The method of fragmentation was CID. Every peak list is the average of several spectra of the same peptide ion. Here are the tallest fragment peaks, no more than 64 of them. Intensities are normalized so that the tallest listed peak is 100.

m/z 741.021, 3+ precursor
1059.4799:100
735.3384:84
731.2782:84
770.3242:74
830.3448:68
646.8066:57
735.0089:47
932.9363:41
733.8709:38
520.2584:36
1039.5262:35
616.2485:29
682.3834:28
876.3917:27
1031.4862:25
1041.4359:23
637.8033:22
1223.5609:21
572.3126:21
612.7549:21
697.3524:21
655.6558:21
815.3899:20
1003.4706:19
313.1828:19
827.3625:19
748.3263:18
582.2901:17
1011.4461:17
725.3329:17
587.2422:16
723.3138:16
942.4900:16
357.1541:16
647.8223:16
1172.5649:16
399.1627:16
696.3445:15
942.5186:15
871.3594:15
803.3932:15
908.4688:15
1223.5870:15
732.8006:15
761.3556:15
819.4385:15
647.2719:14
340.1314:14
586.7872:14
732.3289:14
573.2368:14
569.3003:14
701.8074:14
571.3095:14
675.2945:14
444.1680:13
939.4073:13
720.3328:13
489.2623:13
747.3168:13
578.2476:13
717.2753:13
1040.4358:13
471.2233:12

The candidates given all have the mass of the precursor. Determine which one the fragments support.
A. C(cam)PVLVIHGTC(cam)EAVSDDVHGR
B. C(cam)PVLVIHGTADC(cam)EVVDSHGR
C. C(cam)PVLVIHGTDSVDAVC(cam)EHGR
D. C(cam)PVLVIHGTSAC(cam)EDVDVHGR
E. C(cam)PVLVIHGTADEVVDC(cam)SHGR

Pick E, C(cam)PVLVIHGTADEVVDC(cam)SHGR.

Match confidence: firm
Peak annotations: 357.1541 = b3; 489.2623 = b9^2+; 569.3003 = b5; 578.2476 = y10-H2O^2+; 582.2901 = b11^2+; 587.2422 = y10^2+; 616.2485 = y5; 637.8033 = b12-H2O^2+; 646.8066 = b12^2+; 682.3834 = b6; 696.3445 = b13^2+; 701.8074 = y13^2+; 731.2782 = y6; 735.0089 = precursor-H2O^3+; 735.3384 = precursor-NH3^3+; 770.3242 = y14^2+; 803.3932 = b15^2+; 819.4385 = b7; 830.3448 = y7; 876.3917 = y16^2+; 932.9363 = y17^2+; 1040.4358 = y9-H2O; 1041.4359 = y9-NH3